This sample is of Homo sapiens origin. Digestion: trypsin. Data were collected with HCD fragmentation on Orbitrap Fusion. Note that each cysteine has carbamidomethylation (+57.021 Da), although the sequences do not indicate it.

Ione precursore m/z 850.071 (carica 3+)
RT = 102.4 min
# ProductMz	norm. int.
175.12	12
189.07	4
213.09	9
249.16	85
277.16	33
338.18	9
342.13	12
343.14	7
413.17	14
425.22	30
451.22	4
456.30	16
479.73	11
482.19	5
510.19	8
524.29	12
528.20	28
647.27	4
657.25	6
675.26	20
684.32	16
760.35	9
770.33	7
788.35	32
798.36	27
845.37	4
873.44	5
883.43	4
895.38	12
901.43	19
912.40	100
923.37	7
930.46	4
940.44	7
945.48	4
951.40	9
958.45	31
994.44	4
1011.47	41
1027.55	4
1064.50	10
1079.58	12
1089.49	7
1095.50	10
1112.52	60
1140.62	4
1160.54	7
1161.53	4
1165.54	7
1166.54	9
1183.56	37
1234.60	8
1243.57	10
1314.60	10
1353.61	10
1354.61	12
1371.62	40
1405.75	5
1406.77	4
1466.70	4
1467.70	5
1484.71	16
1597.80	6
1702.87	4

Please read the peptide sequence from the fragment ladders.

Precursor m/z = 850.071, charge = 3+, neutral mass = 2547.191 Da.

y series, reading in from the C-terminus, initial value water plus a proton (19.018):
y1 175.12: +156.10 = R
y2 338.18: +163.06 = Y
y3 425.22: +87.04 = S
y4 524.29: +99.07 = V
y5 684.32: +160.03 = C(+57.02)
y6 798.36: +114.04 = N
y7 912.40: +114.04 = N
y8 1011.47: +99.07 = V
y9 1112.52: +101.05 = T
y10 1183.56: +71.04 = A
y11 1314.60: +131.04 = M
y12 1371.62: +57.02 = G
y13 1484.71: +113.09 = L/I
y14 1597.80: +113.09 = L/I
The gap from the last y ion to the whole peptide (MH+) is 950.40, which corresponds to unidentified residues

Start at 1.007 (a proton) and follow the b series from the N-terminus:
b2 277.16: +276.15 = tentatively L/I + Y, order unknown
b(n) 951.40: +674.24 = unidentified residues
b(n) 1064.50: +113.10 = L/I
b(n) 1234.60: +170.10 = tentatively A + V, or G + L/I, order unknown

That gives [276.15 Da][674.24 Da]LLGMATVNNCVSYR; these steps do not settle the rest. L = Leu or Ile.

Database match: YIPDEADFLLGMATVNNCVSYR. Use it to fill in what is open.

276.15 Da is YI, whose residues add up to 276.147.
674.24 Da is PDEADF, whose residues add up to 674.255.
The peptide's calculated mass is 2547.177 Da.

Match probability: 0.99
Explained peaks:
| m/z | ion |
|---|---|
| 175.12 | y1 |
| 338.18 | y2 |
| 425.22 | y3 |
| 524.29 | y4 |
| 684.32 | y5 |
| 798.36 | y6 |
| 912.40 | y7 |
| 1011.47 | y8 |
| 1112.52 | y9 |
| 1183.56 | y10 |
| 1314.60 | y11 |
| 1371.62 | y12 |
| 1484.71 | y13 |
| 1597.80 | y14 |
| 930.46 | y16++ |
| 277.16 | b2 |
| 951.40 | b8 |
| 1064.50 | b9 |
| 1234.60 | b11 |
| 895.38 | y7-NH3 |
| 994.44 | y8-NH3 |
| 1095.50 | y9-NH3 |
| 1165.54 | y10-H2O |
| 1166.54 | y10-NH3 |
| 1353.61 | y12-H2O |
| 1354.61 | y12-NH3 |
| 1466.70 | y13-H2O |
| 249.16 | a2 |
| 189.07 | int GM |
| 213.09 | int PD |
| 342.13 | int PDE |
| 413.17 | int PDEA |
| 528.20 | int PDEAD |
| 675.26 | int PDEADF |
| 1467.70 | y13-H2O isotope |